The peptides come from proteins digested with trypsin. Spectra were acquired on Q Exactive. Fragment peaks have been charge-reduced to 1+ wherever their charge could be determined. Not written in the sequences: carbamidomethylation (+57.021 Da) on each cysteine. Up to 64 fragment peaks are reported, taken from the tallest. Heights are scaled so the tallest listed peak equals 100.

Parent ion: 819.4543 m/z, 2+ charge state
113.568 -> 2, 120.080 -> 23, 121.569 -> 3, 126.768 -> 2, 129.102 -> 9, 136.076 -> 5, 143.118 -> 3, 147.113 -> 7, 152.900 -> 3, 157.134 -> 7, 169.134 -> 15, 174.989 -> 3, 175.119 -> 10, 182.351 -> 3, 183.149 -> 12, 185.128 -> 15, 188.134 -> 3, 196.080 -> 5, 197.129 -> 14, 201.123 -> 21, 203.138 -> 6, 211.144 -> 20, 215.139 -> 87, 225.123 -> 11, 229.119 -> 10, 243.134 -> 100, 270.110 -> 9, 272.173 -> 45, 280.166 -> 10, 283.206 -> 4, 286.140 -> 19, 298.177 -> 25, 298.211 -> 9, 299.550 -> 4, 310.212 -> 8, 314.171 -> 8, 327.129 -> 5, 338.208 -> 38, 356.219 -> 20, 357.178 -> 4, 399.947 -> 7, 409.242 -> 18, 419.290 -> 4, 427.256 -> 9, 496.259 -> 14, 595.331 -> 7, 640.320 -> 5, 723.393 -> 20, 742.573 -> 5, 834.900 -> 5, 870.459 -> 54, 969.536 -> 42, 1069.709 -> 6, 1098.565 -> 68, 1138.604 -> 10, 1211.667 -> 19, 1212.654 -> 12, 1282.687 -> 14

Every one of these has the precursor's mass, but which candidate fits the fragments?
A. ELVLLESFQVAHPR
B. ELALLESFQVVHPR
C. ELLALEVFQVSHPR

Answer: C
b and y ions matched to peaks: 3 for A, 8 for B and 13 for C.

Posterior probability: 99%
Annotation:
120.080 → immonium F
157.134 → LA-CO internal
175.119 → y1
185.128 → LA internal
201.123 → EV-CO internal
215.139 → a2
225.123 → b2-H2O
229.119 → EV internal
243.134 → b2
272.173 → y2
298.211 → LLA internal
314.171 → ALE internal
338.208 → b3-H2O
356.219 → b3
409.242 → b4-H2O
427.256 → b4
496.259 → y4
595.331 → y5
723.393 → y6
870.459 → y7
969.536 → y8
1098.565 → y9
1211.667 → y10
1212.654 → b11-NH3
1282.687 → y11